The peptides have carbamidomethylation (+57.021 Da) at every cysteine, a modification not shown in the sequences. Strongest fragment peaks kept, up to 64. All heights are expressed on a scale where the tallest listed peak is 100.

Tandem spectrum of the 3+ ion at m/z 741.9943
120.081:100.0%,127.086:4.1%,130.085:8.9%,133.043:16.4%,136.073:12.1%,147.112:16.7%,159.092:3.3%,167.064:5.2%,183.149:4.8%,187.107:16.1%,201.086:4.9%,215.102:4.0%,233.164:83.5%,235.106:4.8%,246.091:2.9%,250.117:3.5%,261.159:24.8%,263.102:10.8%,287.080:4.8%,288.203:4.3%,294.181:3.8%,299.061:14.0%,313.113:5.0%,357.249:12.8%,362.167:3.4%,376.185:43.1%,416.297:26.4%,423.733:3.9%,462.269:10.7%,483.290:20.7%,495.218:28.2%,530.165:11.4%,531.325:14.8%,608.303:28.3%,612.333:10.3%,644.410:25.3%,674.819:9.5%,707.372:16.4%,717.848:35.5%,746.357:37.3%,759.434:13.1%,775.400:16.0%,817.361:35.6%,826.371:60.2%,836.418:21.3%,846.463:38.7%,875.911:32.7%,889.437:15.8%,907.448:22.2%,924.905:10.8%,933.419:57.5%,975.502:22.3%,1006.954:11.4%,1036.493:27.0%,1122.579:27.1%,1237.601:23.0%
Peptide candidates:
  LFDVCGS(ph)QDFESDLDRLK	99%
Molecular formula: C92H143N24O36PS; Calculated mass: 2222.9555 Da; Share of listed intensity explained: 69%; Protein: DNA repair protein RAD50 (RAD50, Q92878); Location: 629-646; Taxon: Homo sapiens; Observed mass: 2222.961 Da
Fragment annotation:
120.081:100.0% [F immonium],127.086:4.1% [?],130.085:8.9% [y1-NH3],133.043:16.4% [C(cam) immonium],136.073:12.1% [?],147.112:16.7% [y1],159.092:3.3% [?],167.064:5.2% [?],183.149:4.8% [?],187.107:16.1% [int DV-CO],201.086:4.9% [?],215.102:4.0% [int DV],233.164:83.5% [a2],235.106:4.8% [int FD-CO],246.091:2.9% [?],250.117:3.5% [?],261.159:24.8% [b2],263.102:10.8% [int FD],287.080:4.8% [?],288.203:4.3% [?],294.181:3.8% [?],299.061:14.0% [?],313.113:5.0% [?],357.249:12.8% [?],362.167:3.4% [?],376.185:43.1% [b3],416.297:26.4% [y3],423.733:3.9% [y7++],462.269:10.7% [?],483.290:20.7% [?],495.218:28.2% [?],530.165:11.4% [?],531.325:14.8% [y4],608.303:28.3% [?],612.333:10.3% [?],644.410:25.3% [y5],674.819:9.5% [y11-NH3++],707.372:16.4% [?],717.848:35.5% [y12-H3PO4++],746.357:37.3% [y13-H3PO4++],759.434:13.1% [y6],775.400:16.0% [?],817.361:35.6% [?],826.371:60.2% [y14-H3PO4++],836.418:21.3% [?],846.463:38.7% [y7],875.911:32.7% [y15-H3PO4++],889.437:15.8% [?],907.448:22.2% [?],924.905:10.8% [y15++],933.419:57.5% [y16-H3PO4++],975.502:22.3% [y8],1006.954:11.4% [y17-H3PO4++],1036.493:27.0% [?],1122.579:27.1% [y9],1237.601:23.0% [y10]

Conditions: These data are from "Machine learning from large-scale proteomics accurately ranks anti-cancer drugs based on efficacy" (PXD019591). Organism: Homo sapiens. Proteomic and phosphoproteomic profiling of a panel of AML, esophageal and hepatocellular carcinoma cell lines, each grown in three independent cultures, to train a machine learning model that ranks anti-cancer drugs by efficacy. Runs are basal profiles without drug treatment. Sample details: material: cancer cell line. Cleaved with trypsin. The data come from Q Exactive Plus.